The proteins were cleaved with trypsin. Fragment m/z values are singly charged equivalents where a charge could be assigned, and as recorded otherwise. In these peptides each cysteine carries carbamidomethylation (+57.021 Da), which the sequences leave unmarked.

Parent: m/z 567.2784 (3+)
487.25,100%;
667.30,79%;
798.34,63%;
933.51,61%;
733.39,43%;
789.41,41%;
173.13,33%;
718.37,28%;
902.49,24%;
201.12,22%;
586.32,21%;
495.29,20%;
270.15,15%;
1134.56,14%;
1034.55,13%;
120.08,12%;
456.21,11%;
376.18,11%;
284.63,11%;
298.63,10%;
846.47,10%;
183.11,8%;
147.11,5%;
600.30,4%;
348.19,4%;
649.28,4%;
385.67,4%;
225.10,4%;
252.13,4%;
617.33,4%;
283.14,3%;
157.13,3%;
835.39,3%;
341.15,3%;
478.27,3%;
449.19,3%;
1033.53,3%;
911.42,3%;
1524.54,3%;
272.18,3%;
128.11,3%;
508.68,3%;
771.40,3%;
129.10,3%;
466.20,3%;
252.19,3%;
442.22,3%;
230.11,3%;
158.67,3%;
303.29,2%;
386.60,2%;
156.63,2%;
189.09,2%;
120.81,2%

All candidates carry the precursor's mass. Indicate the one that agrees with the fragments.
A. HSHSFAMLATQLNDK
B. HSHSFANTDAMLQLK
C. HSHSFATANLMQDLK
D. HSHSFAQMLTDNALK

HSHSFAMLATQLNDK, choice A.

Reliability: 0.99
Fragment annotation:
* 667.30 = b6
* 798.34 = b7
* 789.41 = y7
* 718.37 = y6
* 902.49 = y8
* 120.08 = immonium F
* 456.21 = b8++
* 376.18 = y3
* 298.63 = b5++
* 147.11 = y1
* 600.30 = y5-NH3
* 649.28 = b6-H2O
* 225.10 = b2
* 617.33 = y5
* 449.19 = b4
* 1033.53 = y9
* 911.42 = b8
* 771.40 = y7-H2O
* 129.10 = y1-H2O
* 230.11 = int. TQ